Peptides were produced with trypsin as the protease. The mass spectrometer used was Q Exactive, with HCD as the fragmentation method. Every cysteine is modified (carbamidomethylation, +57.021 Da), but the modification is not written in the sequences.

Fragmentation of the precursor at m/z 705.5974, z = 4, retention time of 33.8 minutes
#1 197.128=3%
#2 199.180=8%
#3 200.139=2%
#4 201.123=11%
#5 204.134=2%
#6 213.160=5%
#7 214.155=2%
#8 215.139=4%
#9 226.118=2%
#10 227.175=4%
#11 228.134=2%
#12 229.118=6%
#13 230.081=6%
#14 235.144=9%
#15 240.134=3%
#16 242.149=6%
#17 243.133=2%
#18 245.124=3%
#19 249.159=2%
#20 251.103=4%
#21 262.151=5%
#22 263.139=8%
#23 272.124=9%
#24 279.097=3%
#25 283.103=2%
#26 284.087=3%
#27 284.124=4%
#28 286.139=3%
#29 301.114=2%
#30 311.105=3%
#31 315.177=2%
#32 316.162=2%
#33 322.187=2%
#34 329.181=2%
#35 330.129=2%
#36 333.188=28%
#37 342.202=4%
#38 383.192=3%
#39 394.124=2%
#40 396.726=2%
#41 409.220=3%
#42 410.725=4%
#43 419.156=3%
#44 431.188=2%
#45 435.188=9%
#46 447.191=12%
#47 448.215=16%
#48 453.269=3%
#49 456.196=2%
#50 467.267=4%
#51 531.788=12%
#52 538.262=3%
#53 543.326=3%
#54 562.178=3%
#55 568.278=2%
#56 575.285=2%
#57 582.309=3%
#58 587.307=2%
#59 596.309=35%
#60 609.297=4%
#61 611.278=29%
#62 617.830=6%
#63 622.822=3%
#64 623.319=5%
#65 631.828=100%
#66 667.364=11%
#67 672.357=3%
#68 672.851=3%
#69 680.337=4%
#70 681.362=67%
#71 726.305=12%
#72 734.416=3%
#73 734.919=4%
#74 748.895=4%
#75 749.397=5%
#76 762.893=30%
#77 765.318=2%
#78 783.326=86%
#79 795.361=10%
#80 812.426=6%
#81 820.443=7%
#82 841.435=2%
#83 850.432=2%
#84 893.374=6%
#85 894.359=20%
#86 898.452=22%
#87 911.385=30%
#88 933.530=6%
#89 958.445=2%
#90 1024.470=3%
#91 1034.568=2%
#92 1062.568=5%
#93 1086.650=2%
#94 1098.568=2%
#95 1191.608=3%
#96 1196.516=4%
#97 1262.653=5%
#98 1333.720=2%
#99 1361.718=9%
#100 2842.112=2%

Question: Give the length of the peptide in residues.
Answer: 25 amino acid residues.

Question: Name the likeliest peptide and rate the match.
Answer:
1) LLADRNHLEEAVYVGDIQGDYDASR, high, 99%

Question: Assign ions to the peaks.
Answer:
* 199.18 = a2
* 201.12 = internal DI-CO
* 214.16 = internal IQ-CO
* 215.14 = internal LE-CO
* 227.18 = b2
* 229.12 = internal DI
* 235.14 = internal VY-CO
* 242.15 = internal IQ
* 243.13 = internal LE
* 245.12 = y2-NH3
* 251.10 = internal DY-CO
* 262.15 = y2
* 263.14 = internal VY
* 272.12 = internal VGD
* 279.10 = internal DY
* 286.14 = internal GDI
* 301.11 = internal QGD
* 315.18 = y3-H2O
* 316.16 = y3-NH3
* 330.13 = internal EEA
* 333.19 = y3
* 394.12 = internal DYD
* 410.73 = b7 2+
* 431.19 = y4-NH3
* 435.19 = internal YVGD
* 447.19 = y8-H2O 2+
* 448.22 = y4
* 456.20 = y8 2+
* 467.27 = b8 2+
* 531.79 = b9 2+
* 587.31 = b10-H2O 2+
* 596.31 = b10 2+
* 611.28 = y5
* 622.82 = b11-H2O 2+
* 623.32 = b11-NH3 2+
* 631.83 = b11 2+
* 672.36 = b12-H2O 2+
* 672.85 = b12-NH3 2+
* 681.36 = b12 2+
* 726.31 = y6
* 762.89 = b13 2+
* 765.32 = y7-H2O
* 783.33 = y7
* 812.43 = b14 2+
* 820.44 = b7
* 893.37 = y8-H2O
* 894.36 = y8-NH3
* 898.45 = b16 2+
* 911.39 = y8
* 933.53 = b8
* 1024.47 = y9
* 1034.57 = a9
* 1062.57 = b9
* 1191.61 = b10
* 1196.52 = y11
* 1262.65 = b11
* 1333.72 = a12
* 1361.72 = b12

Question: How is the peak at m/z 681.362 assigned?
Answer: m/z 681.362 = b12 2+; the first 12 residues (LLADRNHLEEAV), charge 2+.

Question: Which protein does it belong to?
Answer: HAD hydrolase, family IA, variant 1 (gph_1, C7G901), residues 150 to 174.